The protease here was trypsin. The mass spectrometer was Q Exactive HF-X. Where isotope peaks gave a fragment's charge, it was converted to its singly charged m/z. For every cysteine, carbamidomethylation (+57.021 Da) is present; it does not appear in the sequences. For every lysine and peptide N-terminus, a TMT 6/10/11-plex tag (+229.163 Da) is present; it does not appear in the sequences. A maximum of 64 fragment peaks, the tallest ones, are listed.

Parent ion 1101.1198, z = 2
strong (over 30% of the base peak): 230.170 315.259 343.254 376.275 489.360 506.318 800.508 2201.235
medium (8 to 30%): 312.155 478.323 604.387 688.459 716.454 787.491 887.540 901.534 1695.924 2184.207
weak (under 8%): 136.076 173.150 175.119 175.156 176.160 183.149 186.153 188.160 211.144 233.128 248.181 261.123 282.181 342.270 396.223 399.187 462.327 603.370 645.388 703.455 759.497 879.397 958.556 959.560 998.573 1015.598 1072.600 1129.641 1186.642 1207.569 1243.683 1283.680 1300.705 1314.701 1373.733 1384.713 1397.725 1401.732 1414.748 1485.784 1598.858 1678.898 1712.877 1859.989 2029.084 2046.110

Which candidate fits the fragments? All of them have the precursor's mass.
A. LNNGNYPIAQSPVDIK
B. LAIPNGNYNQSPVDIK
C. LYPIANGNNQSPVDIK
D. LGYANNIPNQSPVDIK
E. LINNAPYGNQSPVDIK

Best fit: C
b and y ions matched to peaks: 12 for A, 14 for B, 26 for C, 14 for D and 14 for E.

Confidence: very high, 99%
Fragment ions:
136.076  Y immonium
183.149  int. PI-28
211.144  int. PI
230.170  intact tag
233.128  int. YP-28
261.123  int. YP
282.181  int. PIA
312.155  int. PVD
315.259  a1
343.254  b1
376.275  y1
396.223  int. PIAN
399.187  int. SPVD
478.323  a2
489.360  y2
506.318  b2
603.370  b3
604.387  y3
688.459  a4
703.455  y4
716.454  b4
759.497  a5
787.491  b5
800.508  y5
887.540  y6
901.534  b6
958.556  b7
959.560  b7 isotope
998.573  y7-17
1015.598  y7
1072.600  b8
1129.641  y8
1186.642  b9
1243.683  y9
1283.680  y10-17
1300.705  y10
1314.701  b10
1373.733  a11
1384.713  b11-17
1397.725  y11-17
1401.732  b11
1414.748  y11
1485.784  y12
1598.858  y13
1678.898  y14-17
1695.924  y14
1712.877  b14
2201.235  prec